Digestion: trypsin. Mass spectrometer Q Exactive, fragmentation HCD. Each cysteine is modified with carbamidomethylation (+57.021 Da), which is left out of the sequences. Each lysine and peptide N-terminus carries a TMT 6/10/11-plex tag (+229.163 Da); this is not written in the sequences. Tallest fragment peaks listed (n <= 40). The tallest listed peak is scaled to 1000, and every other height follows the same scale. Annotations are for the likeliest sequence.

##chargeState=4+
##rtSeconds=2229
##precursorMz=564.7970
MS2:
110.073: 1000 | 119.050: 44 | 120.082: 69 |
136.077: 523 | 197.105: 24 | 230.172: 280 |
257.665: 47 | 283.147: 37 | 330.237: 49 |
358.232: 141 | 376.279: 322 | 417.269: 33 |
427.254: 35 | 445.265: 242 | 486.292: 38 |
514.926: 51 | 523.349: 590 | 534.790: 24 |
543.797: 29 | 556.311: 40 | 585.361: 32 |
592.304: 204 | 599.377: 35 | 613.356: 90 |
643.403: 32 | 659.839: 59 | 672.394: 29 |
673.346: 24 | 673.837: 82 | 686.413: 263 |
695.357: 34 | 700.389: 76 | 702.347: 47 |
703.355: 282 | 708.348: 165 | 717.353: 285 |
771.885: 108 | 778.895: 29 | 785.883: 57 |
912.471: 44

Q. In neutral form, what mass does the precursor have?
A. A neutral mass of 2255.159 Da follows from (m/z − 1.00728) × 4.

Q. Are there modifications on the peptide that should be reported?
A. None to report.

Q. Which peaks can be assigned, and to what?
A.
110.073 → immonium H
523.349 → y2
136.077 → immonium Y
376.279 → y1
717.353 → b11²⁺
230.172 → whole tag
686.413 → y3
445.265 → b2
592.304 → b9²⁺
708.348 → b11-H2O²⁺
358.232 → b1
613.356 → b4
673.837 → b10²⁺
700.389 → b5
120.082 → immonium F
785.883 → b12²⁺
330.237 → a1
912.471 → b7
427.254 → b2-H2O
417.269 → a2
585.361 → a4
672.394 → a5
778.895 → y10²⁺
534.790 → b8²⁺

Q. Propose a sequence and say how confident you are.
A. QSPASPDRDYSHYFK
Posterior probability: 99%

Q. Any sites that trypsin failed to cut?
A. The sequence shows 1: after R8.

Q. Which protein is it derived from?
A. Keratin, type I cytoskeletal 15 (Krt15, Q61414, Mus musculus), residues 137 to 151.